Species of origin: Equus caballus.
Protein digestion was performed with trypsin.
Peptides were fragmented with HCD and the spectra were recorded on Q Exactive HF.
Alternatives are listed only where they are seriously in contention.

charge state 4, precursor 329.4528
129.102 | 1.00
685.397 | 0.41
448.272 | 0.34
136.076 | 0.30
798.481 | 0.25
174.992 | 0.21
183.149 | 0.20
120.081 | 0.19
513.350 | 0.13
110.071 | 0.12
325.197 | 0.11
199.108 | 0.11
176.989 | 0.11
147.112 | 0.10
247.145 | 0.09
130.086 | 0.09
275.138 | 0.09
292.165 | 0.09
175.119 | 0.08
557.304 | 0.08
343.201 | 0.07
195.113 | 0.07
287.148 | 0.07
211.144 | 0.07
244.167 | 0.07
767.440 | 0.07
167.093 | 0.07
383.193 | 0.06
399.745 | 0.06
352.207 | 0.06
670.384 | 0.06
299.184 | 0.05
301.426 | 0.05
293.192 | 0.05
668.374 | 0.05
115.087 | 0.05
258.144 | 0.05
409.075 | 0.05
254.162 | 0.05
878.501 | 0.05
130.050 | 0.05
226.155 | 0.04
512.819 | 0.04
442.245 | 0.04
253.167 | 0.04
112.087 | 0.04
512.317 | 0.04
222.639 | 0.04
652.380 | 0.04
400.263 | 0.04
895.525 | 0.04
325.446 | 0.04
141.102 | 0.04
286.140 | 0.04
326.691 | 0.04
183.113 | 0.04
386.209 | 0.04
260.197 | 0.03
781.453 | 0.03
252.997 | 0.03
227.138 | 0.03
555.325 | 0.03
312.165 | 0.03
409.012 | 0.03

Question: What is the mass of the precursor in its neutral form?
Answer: 1313.782 Da, found by subtracting 1.00728 from the m/z and multiplying the difference by 4.

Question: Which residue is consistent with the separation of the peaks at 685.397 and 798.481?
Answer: The peaks are 113.084 apart, matching leucine or isoleucine (L/I) with residue mass 113.084.

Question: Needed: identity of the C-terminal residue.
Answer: K (lysine).

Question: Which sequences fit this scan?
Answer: KYKPLD(cam)LRPK (prob. 0.90)

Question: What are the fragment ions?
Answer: 112.087 imm(R-NH3) | 129.102 y1-H2O | 130.086 y1-NH3 | 136.076 imm(Y) | 147.112 y1 | 226.155 y2-H2O | 227.138 y2-NH3 | 244.167 y2 | 275.138 b2-NH3 | 292.165 b2 | 299.184 y7^3 | 325.197 precursor-NH3^4 | 325.446 precursor-NH3^4 13C | 343.201 y5^2 | 383.193 int PLD(cam) | 399.745 y6^2 | 400.263 y3 | 448.272 y7^2 | 512.317 y8^2 | 512.819 y8^2 13C | 513.350 y4 | 555.325 int LD(cam)LR | 652.380 int PLD(cam)LR | 668.374 y5-NH3 | 685.397 y5 | 781.453 y6-NH3 | 798.481 y6 | 878.501 y7-NH3 | 895.525 y7